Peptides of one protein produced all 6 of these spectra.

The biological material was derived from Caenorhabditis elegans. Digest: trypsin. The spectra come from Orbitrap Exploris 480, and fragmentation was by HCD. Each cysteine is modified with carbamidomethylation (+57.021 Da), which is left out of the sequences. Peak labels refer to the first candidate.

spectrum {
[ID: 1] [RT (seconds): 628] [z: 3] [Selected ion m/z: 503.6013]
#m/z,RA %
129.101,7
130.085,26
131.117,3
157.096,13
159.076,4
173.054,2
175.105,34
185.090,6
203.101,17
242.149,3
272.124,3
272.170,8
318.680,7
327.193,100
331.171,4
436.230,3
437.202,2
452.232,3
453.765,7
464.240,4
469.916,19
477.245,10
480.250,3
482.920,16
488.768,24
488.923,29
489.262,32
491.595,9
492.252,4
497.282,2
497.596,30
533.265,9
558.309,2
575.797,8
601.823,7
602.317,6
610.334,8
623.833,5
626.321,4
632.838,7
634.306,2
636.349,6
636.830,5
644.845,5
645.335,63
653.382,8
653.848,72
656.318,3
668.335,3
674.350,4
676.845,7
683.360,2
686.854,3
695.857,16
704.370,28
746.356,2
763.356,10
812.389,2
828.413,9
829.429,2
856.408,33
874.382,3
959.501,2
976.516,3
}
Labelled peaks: 175.11 a2; 185.09 b2-H2O; 203.10 b2; 272.12 b3-H2O; 272.17 y2; 318.68 y5-NH3^2; 327.19 y5^2; 331.17 SSR internal; 469.92 y12^3; 480.25 y8-NH3^2; 488.77 y8^2; 497.60 precursor-H2O^3; 533.27 b5; 558.31 y9-NH3^2; 601.82 y10-NH3^2; 610.33 y10^2; 636.35 y5-NH3; 644.85 y11-H2O^2; 645.34 y11-NH3^2; 653.38 y5; 653.85 y11^2; 695.86 y12-NH3^2; 704.37 y12^2; 828.41 a8; 856.41 b8; 959.50 y8-NH3; 976.52 y8
Ranking:
1) TTSSRPPEPQRPR - almost certain

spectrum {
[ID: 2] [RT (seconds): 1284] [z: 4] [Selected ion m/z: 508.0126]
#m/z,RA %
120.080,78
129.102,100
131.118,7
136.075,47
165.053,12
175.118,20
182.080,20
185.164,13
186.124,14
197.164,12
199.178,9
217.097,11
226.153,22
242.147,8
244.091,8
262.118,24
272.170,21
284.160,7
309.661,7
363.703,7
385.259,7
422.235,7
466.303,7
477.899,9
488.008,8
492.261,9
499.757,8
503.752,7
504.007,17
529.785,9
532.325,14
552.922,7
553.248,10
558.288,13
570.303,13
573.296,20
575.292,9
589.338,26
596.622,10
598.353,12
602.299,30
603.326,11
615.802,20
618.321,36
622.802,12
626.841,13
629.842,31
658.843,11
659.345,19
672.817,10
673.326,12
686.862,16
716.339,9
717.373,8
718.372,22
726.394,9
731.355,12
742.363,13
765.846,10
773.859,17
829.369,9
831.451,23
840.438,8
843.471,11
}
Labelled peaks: 120.08 Imm-F; 175.12 y1; 272.17 y2; 363.70 y6^2; 385.26 y3; 466.30 b4-NH3; 477.90 y12^3; 503.75 precursor-NH3^4; 504.01 precursor-NH3^4+i; 532.33 y4; 558.29 y9^2; 589.34 y5; 596.62 y15^3; 598.35 b5; 615.80 y10^2; 672.82 y11^2; 716.34 y12^2; 726.39 y6; 773.86 y13^2; 829.37 y14-NH3^2; 840.44 y7
Ranking:
1) KLLQDSNDM[+15.9949]KNHGFIPR - almost certain

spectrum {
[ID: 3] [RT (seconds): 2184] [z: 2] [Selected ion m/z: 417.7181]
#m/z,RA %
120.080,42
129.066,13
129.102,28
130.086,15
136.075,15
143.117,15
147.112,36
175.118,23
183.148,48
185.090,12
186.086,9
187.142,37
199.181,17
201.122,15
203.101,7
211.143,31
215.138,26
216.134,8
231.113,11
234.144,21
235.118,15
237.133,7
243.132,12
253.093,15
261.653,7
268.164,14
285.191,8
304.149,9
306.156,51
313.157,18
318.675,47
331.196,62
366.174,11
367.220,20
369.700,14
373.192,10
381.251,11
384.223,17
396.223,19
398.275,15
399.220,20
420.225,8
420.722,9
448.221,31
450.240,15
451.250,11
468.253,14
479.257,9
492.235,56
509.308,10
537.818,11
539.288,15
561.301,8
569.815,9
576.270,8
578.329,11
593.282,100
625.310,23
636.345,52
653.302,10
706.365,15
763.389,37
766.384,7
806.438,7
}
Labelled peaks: 129.07 b2; 175.12 y1; 306.16 y2; 373.19 y6-H2O^2; 492.24 y3; 593.28 y4; 706.37 y5; 763.39 y6
Ranking:
1) AGLTWMR - almost certain

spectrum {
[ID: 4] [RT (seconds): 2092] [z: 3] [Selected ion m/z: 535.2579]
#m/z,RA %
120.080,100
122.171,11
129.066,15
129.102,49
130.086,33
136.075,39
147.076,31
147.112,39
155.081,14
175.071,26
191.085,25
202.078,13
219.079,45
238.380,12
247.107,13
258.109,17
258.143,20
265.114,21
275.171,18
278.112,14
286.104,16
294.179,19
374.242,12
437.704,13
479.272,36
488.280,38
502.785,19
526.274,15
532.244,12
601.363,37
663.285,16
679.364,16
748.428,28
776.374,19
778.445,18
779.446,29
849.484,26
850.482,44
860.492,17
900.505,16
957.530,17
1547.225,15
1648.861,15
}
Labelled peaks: 120.08 Imm-F; 129.10 y1-H2O; 130.09 y1-NH3; 136.08 Imm-Y; 147.08 a2; 147.11 y1; 175.07 b2; 258.14 y2-NH3; 275.17 y2; 278.11 YN internal; 286.10 b3-H2O; 374.24 y3; 488.28 y4; 601.36 y5; 748.43 y6; 849.48 y7
Ranking:
1) SSEYNSSTFLNVQK - almost certain

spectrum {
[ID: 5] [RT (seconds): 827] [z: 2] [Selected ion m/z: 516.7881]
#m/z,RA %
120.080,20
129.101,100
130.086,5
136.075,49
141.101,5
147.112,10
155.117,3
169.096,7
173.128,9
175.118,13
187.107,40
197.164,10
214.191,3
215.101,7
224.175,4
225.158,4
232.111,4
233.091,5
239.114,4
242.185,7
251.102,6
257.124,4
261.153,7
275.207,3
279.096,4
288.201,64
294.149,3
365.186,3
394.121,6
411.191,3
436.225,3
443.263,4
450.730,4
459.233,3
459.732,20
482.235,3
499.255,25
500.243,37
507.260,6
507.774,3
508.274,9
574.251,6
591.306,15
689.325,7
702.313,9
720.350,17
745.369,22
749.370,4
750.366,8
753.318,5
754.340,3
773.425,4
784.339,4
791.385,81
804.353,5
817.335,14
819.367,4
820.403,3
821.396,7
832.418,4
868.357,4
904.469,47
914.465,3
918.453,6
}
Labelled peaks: 175.12 y1; 214.19 a2; 224.18 b2-H2O; 225.16 b2-NH3; 242.19 b2; 288.20 y2; 508.27 precursor-NH3^2; 591.31 y5; 720.35 y6; 745.37 b7; 791.39 y7; 904.47 y8
Ranking:
1) KLAESTDLR - almost certain

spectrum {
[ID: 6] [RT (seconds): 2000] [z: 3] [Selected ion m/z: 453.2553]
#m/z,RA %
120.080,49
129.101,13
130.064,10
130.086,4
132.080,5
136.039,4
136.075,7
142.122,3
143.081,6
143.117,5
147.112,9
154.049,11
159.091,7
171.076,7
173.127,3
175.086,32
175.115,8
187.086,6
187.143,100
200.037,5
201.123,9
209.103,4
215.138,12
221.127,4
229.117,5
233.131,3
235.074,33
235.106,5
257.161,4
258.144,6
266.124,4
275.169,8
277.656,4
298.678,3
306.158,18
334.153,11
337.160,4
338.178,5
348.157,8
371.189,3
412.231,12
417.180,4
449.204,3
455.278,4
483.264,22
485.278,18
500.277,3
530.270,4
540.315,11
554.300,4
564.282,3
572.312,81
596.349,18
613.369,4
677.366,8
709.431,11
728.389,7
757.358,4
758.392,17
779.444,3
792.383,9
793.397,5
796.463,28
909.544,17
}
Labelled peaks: 129.10 y1-H2O; 130.09 y1-NH3; 147.11 y1; 173.13 LS-CO internal; 187.14 a2; 201.12 LS internal; 209.10 AH internal; 215.14 b2; 235.07 SM[+15.9949] internal; 257.16 y2-H2O; 258.14 y2-NH3; 266.12 HQ internal; 275.17 y2; 298.68 y5^2; 337.16 AHQ internal; 348.16 LSM[+15.9949] internal; 412.23 y3; 449.20 b4; 455.28 y8^2; 483.26 y4; 540.32 y10-CH4SO^2; 572.31 y10^2; 596.35 y5; 709.43 y6; 779.44 y7-NH3; 796.46 y7; 909.54 y8
Ranking:
1) TLSM[+15.9949]ISLIAHQK - almost certain

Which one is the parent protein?
Transcription termination factor 2 (CELE_F54E12.2, G5EEW5).

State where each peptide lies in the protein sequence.
KLAESTDLR (127-135), SSEYNSSTFLNVQK (198-211), TTSSRPPEPQRPR (281-293), AGLTWMR (477-483), TLSMISLIAHQK (504-515), KLLQDSNDMKNHGFIPR (788-804).

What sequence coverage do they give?
Covered residues: 72/1091 (7%).